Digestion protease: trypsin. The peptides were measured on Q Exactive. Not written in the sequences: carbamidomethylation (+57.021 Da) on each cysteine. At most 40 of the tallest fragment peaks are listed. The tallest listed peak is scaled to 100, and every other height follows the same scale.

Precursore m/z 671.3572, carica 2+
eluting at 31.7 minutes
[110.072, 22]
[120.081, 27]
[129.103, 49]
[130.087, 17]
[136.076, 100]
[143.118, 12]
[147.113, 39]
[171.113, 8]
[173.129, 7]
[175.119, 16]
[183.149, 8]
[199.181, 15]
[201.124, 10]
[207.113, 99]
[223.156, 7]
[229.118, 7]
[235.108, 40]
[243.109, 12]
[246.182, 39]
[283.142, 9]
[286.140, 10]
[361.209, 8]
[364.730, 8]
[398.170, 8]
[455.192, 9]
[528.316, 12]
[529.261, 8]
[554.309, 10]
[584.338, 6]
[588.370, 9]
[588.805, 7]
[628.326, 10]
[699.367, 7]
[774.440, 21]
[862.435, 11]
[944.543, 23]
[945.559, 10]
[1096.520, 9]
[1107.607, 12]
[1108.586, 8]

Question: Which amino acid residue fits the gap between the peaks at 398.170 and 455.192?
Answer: The gap comes to 57.022. The residue that fits is glycine (G), residue mass 57.021.

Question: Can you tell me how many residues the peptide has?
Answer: A total of 12 residues.

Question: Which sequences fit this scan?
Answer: SFYGIADKVDVK [secure, 99%]

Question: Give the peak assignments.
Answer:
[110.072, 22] [?]
[120.081, 27] [Imm-F]
[129.103, 49] [y(1)-18]
[130.087, 17] [y(1)-17]
[136.076, 100] [Imm-Y]
[143.118, 12] [int GI-28]
[147.113, 39] [y(1)]
[171.113, 8] [int GI]
[173.129, 7] [?]
[175.119, 16] [?]
[183.149, 8] [?]
[199.181, 15] [?]
[201.124, 10] [?]
[207.113, 99] [a(2)]
[223.156, 7] [?]
[229.118, 7] [?]
[235.108, 40] [b(2)]
[243.109, 12] [?]
[246.182, 39] [y(2)]
[283.142, 9] [?]
[286.140, 10] [?]
[361.209, 8] [y(3)]
[364.730, 8] [?]
[398.170, 8] [b(3)]
[455.192, 9] [b(4)]
[528.316, 12] [?]
[529.261, 8] [?]
[554.309, 10] [y(10)^2]
[584.338, 6] [?]
[588.370, 9] [y(5)]
[588.805, 7] [?]
[628.326, 10] [?]
[699.367, 7] [?]
[774.440, 21] [y(7)]
[862.435, 11] [?]
[944.543, 23] [y(9)]
[945.559, 10] [?]
[1096.520, 9] [?]
[1107.607, 12] [y(10)]
[1108.586, 8] [?]

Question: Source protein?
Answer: Alpha-1,6-mannosyl-glycoprotein 2-beta-N-acetylglucosaminyltransferase (Mgat2, Q921V5), residues 294 to 305.

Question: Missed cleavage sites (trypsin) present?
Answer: The number of missed sites is 1: after K8.

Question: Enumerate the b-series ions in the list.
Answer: b2, b3 and b4.